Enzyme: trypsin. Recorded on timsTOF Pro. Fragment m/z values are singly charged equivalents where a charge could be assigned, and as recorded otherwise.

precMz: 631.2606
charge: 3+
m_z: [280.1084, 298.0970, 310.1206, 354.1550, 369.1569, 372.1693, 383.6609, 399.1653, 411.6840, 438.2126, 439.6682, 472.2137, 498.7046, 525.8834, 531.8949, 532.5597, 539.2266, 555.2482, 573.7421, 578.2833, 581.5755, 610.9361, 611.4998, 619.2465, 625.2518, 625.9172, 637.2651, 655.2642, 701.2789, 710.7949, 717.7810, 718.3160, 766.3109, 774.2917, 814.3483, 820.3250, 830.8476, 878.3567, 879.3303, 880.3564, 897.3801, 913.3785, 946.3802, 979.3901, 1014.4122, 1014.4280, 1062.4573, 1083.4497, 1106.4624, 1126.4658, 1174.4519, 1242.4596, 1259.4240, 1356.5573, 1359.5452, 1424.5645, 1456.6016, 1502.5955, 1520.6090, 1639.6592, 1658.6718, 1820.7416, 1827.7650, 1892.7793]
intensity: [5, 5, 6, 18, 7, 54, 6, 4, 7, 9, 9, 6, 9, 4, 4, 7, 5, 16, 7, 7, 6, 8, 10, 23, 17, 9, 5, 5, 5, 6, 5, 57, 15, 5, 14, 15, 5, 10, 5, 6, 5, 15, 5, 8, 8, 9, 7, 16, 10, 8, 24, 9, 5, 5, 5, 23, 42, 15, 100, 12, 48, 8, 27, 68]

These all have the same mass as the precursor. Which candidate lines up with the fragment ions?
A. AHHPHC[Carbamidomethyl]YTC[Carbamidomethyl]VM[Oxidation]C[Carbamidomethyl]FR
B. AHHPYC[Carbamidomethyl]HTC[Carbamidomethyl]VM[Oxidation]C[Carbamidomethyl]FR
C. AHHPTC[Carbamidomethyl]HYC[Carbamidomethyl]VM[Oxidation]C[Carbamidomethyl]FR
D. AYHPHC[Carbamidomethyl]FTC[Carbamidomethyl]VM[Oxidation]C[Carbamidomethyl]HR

Choice D (AYHPHC[Carbamidomethyl]FTC[Carbamidomethyl]VM[Oxidation]C[Carbamidomethyl]HR). b and y ions that find a matching peak: 1 for A, 4 for B, 1 for C and 18 for D.

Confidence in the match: almost certain
Assigned peaks:
int. HC[Carbamidomethyl]: 298.0970
y4^2: 310.1206
b3-H2O: 354.1550
b3: 372.1693
b6^2: 383.6609
y6^2: 439.6682
y3: 472.2137
b8-H2O^2: 498.7046
y4-CH4SO: 555.2482
y4: 619.2465
parent-H2O^3: 625.2518
b10^2: 637.2651
y5-NH3: 701.2789
b11^2: 710.7949
y5: 718.3160
b6: 766.3109
y6-CH4SO: 814.3483
y12-H2O^2: 820.3250
y6: 878.3567
b7: 913.3785
y7: 979.3901
b8: 1014.4280
y8: 1126.4658
b9: 1174.4519
y11-CH4SO: 1456.6016
y11-H2O: 1502.5955
y11: 1520.6090
y12-H2O: 1639.6592
y13: 1820.7416